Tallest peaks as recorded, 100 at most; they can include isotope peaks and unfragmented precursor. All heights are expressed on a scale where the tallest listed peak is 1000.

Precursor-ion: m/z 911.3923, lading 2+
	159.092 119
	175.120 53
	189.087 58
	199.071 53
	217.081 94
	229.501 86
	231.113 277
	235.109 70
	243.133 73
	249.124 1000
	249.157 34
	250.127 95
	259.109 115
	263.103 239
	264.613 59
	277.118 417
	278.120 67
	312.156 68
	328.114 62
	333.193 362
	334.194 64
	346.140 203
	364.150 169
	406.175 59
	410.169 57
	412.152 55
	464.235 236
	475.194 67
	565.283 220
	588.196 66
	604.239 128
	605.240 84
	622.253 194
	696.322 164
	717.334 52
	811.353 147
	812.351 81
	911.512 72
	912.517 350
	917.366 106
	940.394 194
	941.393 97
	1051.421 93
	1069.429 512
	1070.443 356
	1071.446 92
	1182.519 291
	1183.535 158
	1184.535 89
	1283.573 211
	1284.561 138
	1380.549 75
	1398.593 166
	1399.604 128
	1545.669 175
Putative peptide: EFFDTIEEDMTMWK
Conf.: 99%
Elemental formula: C82H116N16O27S2
Theoretical neutral mass: 1820.7637 Da
Error: +3.5 ppm
Cleavages seen: 11 of 13
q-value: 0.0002
Order taken from the database: E1-F2, W13-K14
Fragment annotation: 159.09: imm W, 189.09: DT-CO internal, 199.07: DT-H2O internal, 217.08: DT internal, 235.11: FD-CO internal, 243.13: IE internal, 249.12: a2, 250.13: a2 M+1, 259.11: b2-H2O, 263.10: FD internal, 277.12: b2, 278.12: b2 M+1, 333.19: y2, 334.19: y2 M+1, 346.14: FDT-H2O internal, 364.15: FDT internal, 406.18: b3-H2O, 410.17: FFD internal, 464.24: y3, 565.28: y4, 622.25: b5-H2O, 696.32: y5, 811.35: y6, 812.35: y6 M+1, 940.39: y7, 941.39: y7 M+1, 1051.42: y8-H2O, 1069.43: y8, 1182.52: y9, 1283.57: y10, 1398.59: y11, 1399.60: y11 M+1, 1545.67: y12

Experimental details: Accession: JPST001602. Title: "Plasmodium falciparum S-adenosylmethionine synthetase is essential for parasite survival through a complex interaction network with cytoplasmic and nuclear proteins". Sample details: organism: Plasmodium falciparum; strain: NF54; extract: streptavidin pull-down of biotinylated proteins; method: nanoLC-MS/MS Orbitrap Exploris 480 DDA positive mode. The protein sample was treated with trypsin for digestion. Fragment ions were generated by HCD.